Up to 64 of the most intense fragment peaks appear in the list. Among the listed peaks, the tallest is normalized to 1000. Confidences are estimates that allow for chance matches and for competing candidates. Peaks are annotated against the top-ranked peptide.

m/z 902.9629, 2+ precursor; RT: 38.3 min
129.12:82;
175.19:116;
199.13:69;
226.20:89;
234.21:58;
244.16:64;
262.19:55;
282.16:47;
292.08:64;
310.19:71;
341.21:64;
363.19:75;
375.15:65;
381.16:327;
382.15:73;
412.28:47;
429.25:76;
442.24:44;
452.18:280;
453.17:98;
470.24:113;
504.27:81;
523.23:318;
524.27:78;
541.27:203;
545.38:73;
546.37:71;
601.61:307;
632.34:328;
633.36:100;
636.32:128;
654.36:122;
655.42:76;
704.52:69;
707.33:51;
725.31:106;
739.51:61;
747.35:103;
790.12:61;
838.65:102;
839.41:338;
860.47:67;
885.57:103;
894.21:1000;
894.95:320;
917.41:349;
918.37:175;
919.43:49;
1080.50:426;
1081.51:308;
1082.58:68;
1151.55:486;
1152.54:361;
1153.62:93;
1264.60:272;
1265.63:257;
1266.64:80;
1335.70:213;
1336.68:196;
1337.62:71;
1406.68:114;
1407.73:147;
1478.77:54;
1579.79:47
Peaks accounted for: 175.19 = y1 | 504.27 = y5 | 632.34 = y6 | 747.35 = y7 | 860.47 = y8 | 917.41 = y9 | 1080.50 = y10 | 1151.55 = y11 | 1264.60 = y12 | 1335.70 = y13 | 1406.68 = y14 | 739.51 = y15^2 | 790.12 = y16^2 | 838.65 = y17^2 | 470.24 = b5 | 541.27 = b6 | 654.36 = b7 | 725.31 = b8 | 429.25 = y4-18 | 310.19 = b3-18 | 381.16 = b4-18 | 452.18 = b5-18 | 523.23 = b6-18 | 636.32 = b7-18 | 707.33 = b8-18 | 199.13 = a2 | 442.24 = a5 | 894.21 = parent-18^2 | 453.17 = b5-18 13C | 633.36 = y6 13C | 918.37 = y9 13C | 1081.51 = y10 13C | 1152.54 = y11 13C | 1265.63 = y12 13C | 1336.68 = y13 13C
Candidate sequences:
1. EPTAAALAYGLDKGTGNR 99%
Mods: none; Calculated mass: 1803.9115 Da; Precursor error: -0.2 ppm; Matched intensity: 72%; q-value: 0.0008

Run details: Digest: trypsin. Instrument: Orbitrap Fusion; fragmentation: HCD. Expect fragment mass errors of up to 0.5 m/z.